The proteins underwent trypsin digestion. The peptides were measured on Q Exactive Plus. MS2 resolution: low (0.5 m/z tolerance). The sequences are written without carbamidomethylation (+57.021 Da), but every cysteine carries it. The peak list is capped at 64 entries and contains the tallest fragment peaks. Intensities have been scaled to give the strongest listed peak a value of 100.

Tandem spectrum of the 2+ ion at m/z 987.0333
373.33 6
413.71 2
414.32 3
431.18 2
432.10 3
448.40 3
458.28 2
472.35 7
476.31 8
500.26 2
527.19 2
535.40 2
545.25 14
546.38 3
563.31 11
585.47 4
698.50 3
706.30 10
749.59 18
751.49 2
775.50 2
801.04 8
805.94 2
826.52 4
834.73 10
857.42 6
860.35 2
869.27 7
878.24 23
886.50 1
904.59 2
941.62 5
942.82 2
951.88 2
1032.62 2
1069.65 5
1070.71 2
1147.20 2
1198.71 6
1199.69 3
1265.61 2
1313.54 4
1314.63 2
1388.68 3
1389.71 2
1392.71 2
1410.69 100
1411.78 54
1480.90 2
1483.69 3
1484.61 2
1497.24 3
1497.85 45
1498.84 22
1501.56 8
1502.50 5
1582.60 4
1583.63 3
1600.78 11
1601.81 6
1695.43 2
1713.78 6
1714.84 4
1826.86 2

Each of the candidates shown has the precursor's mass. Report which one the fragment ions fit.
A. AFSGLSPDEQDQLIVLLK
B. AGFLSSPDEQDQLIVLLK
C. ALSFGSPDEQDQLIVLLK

Answer: A (AFSGLSPDEQDQLIVLLK). Matching the b and y ions to the spectrum gives 29 for A, 26 for B and 26 for C.

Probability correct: 99%
Peak identities: 373.33: y3 +LLK; 472.35: y4 +V; 585.47: y5 +I; 698.50: y6 +L; 826.52: y7 +Q; 941.62: y8 +D; 1069.65: y9 +Q; 1198.71: y10 +E; 1410.69: y12 +PD; 706.30: y12^2; 1497.85: y13 +S; 749.59: y13^2; 834.73: y15^2 +GL; 878.24: y16^2 +S; 476.31: b5; 563.31: b6 +S; 1388.68: b13; 1501.56: b14 +I; 1600.78: b15 +V; 1713.78: b16 +L; 1826.86: b17 +L; 458.28: b5-H2O; 545.25: b6-H2O; 1483.69: b14-H2O; 448.40: a5; 546.38: b6-H2O iso1; 1070.71: y9 iso1; 1199.69: y10 iso1; 1389.71: b13 iso1; 1411.78: y12 iso1; 1498.84: y13 iso1; 1502.50: b14 iso1; 1601.81: b15 iso1; 1714.84: b16 iso1